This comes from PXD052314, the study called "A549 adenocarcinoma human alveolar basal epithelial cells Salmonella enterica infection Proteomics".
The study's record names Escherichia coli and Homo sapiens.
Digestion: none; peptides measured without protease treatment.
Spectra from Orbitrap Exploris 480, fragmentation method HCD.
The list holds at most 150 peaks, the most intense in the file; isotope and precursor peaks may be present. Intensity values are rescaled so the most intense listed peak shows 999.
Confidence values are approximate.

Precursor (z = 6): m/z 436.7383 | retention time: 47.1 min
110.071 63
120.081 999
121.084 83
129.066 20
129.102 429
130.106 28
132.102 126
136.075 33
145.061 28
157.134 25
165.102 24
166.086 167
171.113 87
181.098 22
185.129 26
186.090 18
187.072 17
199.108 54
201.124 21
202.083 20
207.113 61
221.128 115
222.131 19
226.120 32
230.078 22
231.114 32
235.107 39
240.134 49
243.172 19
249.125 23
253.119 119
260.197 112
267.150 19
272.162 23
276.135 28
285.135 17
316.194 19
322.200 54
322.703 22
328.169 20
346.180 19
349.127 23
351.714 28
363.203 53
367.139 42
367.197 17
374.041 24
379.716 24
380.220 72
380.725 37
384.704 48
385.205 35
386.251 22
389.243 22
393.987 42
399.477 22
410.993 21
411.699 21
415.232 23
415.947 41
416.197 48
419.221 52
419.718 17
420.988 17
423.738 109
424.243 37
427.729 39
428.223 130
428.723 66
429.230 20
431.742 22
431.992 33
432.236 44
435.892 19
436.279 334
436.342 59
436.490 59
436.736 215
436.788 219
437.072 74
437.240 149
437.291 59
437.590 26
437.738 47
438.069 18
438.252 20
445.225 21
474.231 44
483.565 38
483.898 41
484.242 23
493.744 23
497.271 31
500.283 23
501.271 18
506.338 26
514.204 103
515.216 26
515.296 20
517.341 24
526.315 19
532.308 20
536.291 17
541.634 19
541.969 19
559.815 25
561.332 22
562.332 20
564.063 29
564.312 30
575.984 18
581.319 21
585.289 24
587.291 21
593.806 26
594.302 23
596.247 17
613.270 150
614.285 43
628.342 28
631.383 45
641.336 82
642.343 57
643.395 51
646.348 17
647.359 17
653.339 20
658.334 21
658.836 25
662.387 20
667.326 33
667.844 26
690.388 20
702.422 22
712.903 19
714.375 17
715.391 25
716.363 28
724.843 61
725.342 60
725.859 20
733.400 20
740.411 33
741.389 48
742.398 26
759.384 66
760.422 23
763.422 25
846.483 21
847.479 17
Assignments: 132.10: y(1) | 260.20: y(2) | 389.24: y(3) | 517.34: y(4) | 631.38: y(5) | 316.19: y(5)++ | 702.42: y(6) | 351.71: y(6)++ | 380.22: y(7)++ | 846.48: y(8) | 423.74: y(8)++ | 497.27: y(9)++ | 199.11: b(2) | 346.18: b(3) | 474.23: b(4) | 541.63: b(14)+++ | 243.17: y(2)-NH3 | 415.23: y(8)-NH3++ | 181.10: b(2)-H2O | 328.17: b(3)-H2O | 171.11: a(2) | 436.74: prec^6 | 500.28: int(NKEK) | 120.08: imm F | 121.08: imm F iso1 | 380.73: y(7)++ iso1 | 424.24: y(8)++ iso1 | 541.97: b(14)+++ iso1 | 847.48: y(8) iso1
Likeliest peptide: PTFQFFKKGQKVGEFSGANKEKL (prob. 99%)
PTMs: none; Molecular formula: C122H187N31O33; Theoretical neutral mass: 2614.3908 Da; Mass error: -1.8 ppm; Explained intensity: 31%; Cleavages seen: 12 of 22; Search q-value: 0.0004; Protein match: Thioredoxin (TXN, P10599); Location: 75-97; Species: Homo sapiens